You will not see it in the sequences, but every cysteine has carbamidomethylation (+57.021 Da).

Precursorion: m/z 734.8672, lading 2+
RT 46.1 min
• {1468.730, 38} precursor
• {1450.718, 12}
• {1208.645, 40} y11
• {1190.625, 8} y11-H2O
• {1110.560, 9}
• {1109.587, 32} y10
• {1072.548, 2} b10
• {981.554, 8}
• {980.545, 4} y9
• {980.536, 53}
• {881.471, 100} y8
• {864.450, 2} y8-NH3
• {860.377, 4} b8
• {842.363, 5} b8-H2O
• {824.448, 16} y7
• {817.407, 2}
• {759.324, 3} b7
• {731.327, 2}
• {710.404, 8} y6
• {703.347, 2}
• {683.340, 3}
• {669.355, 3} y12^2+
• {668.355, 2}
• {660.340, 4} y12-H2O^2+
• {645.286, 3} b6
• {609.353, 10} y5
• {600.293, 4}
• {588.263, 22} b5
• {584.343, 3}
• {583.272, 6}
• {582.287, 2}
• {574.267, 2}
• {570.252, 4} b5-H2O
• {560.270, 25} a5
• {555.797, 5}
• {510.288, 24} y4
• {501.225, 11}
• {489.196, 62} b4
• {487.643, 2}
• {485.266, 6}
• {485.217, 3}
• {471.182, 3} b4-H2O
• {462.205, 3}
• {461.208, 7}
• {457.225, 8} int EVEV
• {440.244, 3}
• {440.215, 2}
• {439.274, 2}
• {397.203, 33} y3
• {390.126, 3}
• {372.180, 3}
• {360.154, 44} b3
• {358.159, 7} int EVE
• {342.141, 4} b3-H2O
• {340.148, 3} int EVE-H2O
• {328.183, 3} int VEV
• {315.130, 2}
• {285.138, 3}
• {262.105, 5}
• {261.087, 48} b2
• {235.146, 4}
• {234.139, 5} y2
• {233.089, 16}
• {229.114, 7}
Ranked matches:
#1 MEVEVGNTVIYSK [0.99]
Modifications: none | Formula: C64H105N15O22S | Calculated mass: 1467.7279 Da | Precursor error: -5.5 ppm | Matched intensity: 74% | Backbone bonds with an ion: 11 of 12 | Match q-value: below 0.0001 | Precursor neutral mass: 1467.720 Da

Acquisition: Digestion: trypsin.